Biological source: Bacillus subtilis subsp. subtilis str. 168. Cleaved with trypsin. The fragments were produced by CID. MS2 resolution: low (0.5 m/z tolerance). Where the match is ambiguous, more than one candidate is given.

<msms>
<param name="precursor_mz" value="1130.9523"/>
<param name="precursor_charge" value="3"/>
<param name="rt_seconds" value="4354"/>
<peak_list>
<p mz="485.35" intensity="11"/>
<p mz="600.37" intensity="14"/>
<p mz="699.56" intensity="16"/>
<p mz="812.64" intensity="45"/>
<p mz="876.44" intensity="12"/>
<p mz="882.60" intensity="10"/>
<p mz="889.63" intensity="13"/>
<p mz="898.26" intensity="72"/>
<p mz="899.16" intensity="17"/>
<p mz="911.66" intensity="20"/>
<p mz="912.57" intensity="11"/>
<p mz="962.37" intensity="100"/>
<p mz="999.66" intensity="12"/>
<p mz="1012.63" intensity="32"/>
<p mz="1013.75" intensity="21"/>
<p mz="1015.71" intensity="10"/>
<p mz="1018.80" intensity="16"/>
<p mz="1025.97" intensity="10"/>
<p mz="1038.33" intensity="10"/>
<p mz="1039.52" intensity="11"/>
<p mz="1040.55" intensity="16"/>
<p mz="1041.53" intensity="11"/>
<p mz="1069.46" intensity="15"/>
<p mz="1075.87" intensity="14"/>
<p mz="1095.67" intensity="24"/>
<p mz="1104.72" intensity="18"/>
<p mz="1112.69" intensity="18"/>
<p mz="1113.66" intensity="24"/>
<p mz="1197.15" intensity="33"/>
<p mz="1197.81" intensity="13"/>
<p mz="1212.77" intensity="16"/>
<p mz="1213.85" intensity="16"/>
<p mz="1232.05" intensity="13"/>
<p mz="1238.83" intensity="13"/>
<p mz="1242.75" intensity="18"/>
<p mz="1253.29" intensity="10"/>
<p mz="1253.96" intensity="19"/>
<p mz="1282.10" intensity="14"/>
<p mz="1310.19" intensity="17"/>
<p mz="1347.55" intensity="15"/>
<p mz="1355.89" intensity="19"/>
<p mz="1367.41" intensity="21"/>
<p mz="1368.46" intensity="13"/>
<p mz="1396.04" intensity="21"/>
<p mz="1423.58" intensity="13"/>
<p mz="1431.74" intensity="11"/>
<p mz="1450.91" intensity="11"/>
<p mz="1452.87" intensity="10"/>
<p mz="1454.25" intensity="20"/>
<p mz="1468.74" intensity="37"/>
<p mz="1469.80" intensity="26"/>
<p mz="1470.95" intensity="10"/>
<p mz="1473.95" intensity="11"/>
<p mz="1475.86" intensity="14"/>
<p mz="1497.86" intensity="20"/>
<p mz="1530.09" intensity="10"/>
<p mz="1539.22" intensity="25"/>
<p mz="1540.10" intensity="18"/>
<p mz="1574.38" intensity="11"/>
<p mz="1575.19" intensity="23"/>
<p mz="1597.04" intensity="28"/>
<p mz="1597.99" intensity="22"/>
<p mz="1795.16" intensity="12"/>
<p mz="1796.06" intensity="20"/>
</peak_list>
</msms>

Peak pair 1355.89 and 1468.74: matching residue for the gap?
The match is leucine or isoleucine (L/I): gap 112.85, residue mass 113.08.

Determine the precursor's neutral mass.
3389.835 Da, where the mass equals 3 times (m/z − 1.00728).

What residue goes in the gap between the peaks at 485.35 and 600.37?
The gap comes to 115.02. The residue that fits is aspartate (D), residue mass 115.03.

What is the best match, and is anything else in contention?
  VSQSQQDLIDQLLKPEVQESLTVLVDQLPK, probability 99%

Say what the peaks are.
y4+ at 485.35, y5+ at 600.37, y6+ at 699.56, y7+ at 812.64, y16++ at 898.26, y8+ at 911.66, y8+ 13C at 912.57, y17++ at 962.37, b9+ at 999.66, y9+ at 1012.63, y9+ 13C at 1013.75, y18++ at 1018.80, b18++ at 1025.97, y21++ at 1197.15, y11+ at 1212.77, b11+ at 1242.75, y22++ at 1253.29, y23++ at 1310.19, b12+ at 1355.89, y24++ at 1367.41, y25++ at 1431.74, b13-H2O+ at 1450.91, y13-NH3+ at 1452.87, b26++ at 1454.25, b13+ at 1468.74, y27++ at 1539.22, b28++ at 1574.38, b14+ at 1597.04, b14+ 13C at 1597.99, y16+ at 1795.16

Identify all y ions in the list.
y4, y5, y6, y7, y8, y9, y11, y16, y17, y18, y21, y22, y23, y24, y25 and y27.

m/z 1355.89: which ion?
It is b12+ at m/z 1355.89: the first 12 residues (VSQSQQDLIDQL), charge 1+.